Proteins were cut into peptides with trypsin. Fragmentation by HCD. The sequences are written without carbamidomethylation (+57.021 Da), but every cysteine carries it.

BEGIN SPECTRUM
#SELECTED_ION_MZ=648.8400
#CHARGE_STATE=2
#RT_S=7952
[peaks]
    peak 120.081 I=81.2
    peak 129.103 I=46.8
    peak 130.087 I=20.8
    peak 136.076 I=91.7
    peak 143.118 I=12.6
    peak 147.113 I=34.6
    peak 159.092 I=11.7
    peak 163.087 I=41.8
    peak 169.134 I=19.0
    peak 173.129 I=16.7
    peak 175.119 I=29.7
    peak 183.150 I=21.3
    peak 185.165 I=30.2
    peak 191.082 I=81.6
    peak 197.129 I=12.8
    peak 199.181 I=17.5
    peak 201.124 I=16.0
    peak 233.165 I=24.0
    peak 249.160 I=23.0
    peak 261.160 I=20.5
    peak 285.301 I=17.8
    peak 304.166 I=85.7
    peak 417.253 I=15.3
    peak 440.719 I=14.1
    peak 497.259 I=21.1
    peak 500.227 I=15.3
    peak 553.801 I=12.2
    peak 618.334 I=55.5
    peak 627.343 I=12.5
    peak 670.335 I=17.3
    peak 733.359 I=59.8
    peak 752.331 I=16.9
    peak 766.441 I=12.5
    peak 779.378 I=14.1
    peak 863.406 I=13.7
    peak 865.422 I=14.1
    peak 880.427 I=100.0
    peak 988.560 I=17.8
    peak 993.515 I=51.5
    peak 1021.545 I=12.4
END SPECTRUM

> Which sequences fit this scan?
{"(+43.01)-FLLFDSNNRK": "almost certain"}

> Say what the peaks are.
120.081 [Imm-F]; 129.103 [y1-H2O]; 130.087 [y1-NH3]; 147.113 [y1]; 163.087 [a1]; 191.082 [b1]; 233.165 [LF-CO internal]; 261.160 [LF internal]; 304.166 [b2]; 417.253 [b3]; 440.719 [y7^2]; 497.259 [y8^2]; 553.801 [y9^2]; 618.334 [y5]; 733.359 [y6]; 863.406 [b7-NH3]; 880.427 [b7]; 993.515 [y8]

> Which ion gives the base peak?
That's b7 at m/z 880.427, in other words the first 7 residues (FLLFDSN), charge 1+.

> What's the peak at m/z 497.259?
Assignment for m/z 497.259: y8^2, i.e. the last 8 residues (LFDSNNRK), charge 2+.